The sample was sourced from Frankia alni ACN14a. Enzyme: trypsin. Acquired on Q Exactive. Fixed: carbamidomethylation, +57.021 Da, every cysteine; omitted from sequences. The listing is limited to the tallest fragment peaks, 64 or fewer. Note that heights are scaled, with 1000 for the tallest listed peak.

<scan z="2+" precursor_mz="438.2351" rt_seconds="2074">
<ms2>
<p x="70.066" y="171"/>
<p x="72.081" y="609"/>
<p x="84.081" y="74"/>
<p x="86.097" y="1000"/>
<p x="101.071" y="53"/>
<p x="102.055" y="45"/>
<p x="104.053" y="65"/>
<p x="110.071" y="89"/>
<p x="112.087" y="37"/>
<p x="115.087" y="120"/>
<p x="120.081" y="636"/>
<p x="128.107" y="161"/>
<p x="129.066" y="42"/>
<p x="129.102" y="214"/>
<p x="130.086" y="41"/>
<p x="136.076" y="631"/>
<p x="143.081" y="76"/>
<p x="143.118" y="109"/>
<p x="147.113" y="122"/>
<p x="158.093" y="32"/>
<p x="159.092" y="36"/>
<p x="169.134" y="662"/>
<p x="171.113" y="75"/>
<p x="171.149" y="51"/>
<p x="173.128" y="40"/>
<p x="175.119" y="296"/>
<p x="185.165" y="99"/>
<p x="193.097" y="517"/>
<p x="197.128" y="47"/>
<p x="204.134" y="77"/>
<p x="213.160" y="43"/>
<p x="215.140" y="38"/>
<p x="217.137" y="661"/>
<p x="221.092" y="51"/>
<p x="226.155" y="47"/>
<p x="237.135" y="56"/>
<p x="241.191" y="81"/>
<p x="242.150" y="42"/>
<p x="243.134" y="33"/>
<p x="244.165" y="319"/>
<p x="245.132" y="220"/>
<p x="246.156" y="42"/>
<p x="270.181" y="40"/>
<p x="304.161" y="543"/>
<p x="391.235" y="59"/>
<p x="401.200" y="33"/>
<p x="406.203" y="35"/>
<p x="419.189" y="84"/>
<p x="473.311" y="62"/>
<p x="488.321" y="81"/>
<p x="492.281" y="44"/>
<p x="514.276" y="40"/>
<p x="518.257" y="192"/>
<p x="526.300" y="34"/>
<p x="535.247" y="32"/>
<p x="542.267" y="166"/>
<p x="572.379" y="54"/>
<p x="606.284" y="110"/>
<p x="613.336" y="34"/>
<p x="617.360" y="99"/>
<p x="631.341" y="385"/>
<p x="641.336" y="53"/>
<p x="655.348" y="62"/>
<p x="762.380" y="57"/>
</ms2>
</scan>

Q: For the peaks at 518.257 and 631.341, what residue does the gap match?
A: Measured gap 113.084 versus residue mass 113.084: a match to leucine or isoleucine (L/I).

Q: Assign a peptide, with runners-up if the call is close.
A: LMIVDER, probability 0.99

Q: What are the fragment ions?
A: 72.08 imm(V); 86.10 imm(L/I); 102.06 imm(E); 104.05 imm(M); 112.09 imm(R-NH3); 158.09 y1-NH3; 175.12 y1; 185.17 internal IV-CO; 213.16 internal IV; 217.14 a2; 245.13 b2; 304.16 y2; 419.19 y3; 518.26 y4; 613.34 y5-H2O; 631.34 y5; 762.38 y6

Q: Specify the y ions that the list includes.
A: y1, y2, y3, y4, y5 and y6.

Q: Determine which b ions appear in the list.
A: b2.

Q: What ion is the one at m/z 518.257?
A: That peak, m/z 518.257, is y4: the last 4 residues (VDER), charge 1+.

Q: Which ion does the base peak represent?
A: m/z 86.097 represents imm(L/I), namely the immonium ion of leucine or isoleucine.